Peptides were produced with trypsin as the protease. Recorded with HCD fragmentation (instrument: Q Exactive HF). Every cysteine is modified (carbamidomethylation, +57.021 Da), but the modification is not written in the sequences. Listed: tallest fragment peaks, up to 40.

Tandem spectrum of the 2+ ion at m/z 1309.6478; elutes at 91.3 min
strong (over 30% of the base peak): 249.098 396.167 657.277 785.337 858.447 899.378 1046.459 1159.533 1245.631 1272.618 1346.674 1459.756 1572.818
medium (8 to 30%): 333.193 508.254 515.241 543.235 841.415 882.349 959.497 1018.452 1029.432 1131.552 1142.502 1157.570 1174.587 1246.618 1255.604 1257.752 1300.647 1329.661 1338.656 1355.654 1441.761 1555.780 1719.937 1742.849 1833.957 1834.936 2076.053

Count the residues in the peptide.
Its length is 22 residues.

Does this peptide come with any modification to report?
Yes, this peptide carries cyclisation to pyroglutamate on the N-terminus.

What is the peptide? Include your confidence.
[Gln->pyro-Glu]-QHFFNQNFLLTAQSTPNNTVWK
ID confidence: near certain, 99%

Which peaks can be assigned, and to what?
249.098: b2+
333.193: y2+
396.167: b3+
515.241: a4+
543.235: b4+
657.277: b5+
785.337: b6+
841.415: y7-NH3+
858.447: y7+
882.349: b7-NH3+
899.378: b7+
959.497: y8+
1018.452: a8+
1029.432: b8-NH3+
1046.459: b8+
1142.502: b9-NH3+
1157.570: y10-NH3+
1159.533: b9+
1174.587: y10+
1245.631: y11+
1272.618: b10+
1300.647: p-H2O++
1346.674: y12+
1355.654: b11-H2O+
1459.756: y13+
1833.957: y16+
2076.053: y18+

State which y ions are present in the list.
y2, y7, y8, y10, y11, y12, y13, y16 and y18.